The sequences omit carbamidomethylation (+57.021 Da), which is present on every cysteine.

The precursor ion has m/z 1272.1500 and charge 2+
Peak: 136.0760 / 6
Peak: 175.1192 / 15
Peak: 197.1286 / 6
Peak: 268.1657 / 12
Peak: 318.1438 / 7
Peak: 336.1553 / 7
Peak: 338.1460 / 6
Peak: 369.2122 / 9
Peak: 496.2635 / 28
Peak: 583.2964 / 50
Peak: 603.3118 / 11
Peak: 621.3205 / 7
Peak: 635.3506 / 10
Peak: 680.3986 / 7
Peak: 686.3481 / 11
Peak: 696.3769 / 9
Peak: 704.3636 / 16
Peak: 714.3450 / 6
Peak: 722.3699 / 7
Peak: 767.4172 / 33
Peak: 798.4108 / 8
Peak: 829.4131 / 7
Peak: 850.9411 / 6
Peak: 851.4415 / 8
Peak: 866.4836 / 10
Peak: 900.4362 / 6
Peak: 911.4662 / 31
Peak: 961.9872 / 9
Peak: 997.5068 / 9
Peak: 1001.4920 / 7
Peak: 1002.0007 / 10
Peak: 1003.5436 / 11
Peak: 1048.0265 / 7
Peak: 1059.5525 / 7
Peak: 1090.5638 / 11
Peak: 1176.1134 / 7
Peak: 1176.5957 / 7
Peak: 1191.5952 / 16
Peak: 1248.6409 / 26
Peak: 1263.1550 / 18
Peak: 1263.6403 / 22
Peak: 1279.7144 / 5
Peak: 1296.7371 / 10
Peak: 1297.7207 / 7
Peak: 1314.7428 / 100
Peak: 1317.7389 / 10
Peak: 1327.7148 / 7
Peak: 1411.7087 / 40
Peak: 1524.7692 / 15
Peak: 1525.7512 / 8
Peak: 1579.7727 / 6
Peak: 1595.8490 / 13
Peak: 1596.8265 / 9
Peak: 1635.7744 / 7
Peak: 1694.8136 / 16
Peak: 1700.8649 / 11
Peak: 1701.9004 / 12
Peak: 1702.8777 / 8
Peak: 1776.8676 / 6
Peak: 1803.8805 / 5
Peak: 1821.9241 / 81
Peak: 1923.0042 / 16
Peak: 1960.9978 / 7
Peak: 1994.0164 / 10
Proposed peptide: LTAYTATPEAIYGTSHVAISPSHR
P(correct): 0.99
Modifications: none; Calculated mass: 2542.2816 Da; Mass error: +1.5 ppm; Explained intensity: 62%; Stretches of unproven order: L1-Y4, P8-E9, G13-T14, P21-H23
Assigned peaks: 136.0760 imm Y; 175.1192 y1; 197.1286 b2-H2O; 268.1657 b3-H2O; 318.1438 internal-TAY-H2O; 336.1553 internal-TAY; 369.2122 internal-AISP; 496.2635 y4; 583.2964 y5; 603.3118 b6-H2O; 621.3205 b6; 696.3769 y6; 704.3636 b7-H2O; 722.3699 b7; 767.4172 y7; 798.4108 y15++; 866.4836 y8; 911.4662 y17++; 961.9872 y18++; 997.5068 y19++; 1001.4920 b10-H2O; 1003.5436 y9; 1048.0265 y20++; 1090.5638 y10; 1248.6409 y12; 1263.1550 precursor-H2O++; 1263.6403 precursor-NH3++; 1411.7087 y13; 1524.7692 y14; 1595.8490 y15; 1776.8676 b17; 1821.9241 y17; 1960.9978 b19; 1994.0164 y19

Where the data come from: Origin (species): Homo sapiens. The sample: run type: fraction series; strain: HEK293; material: cells; dose: 250 µg peptide; fraction: 06. The sample was digested using trypsin. Precursor fragmentation: HCD.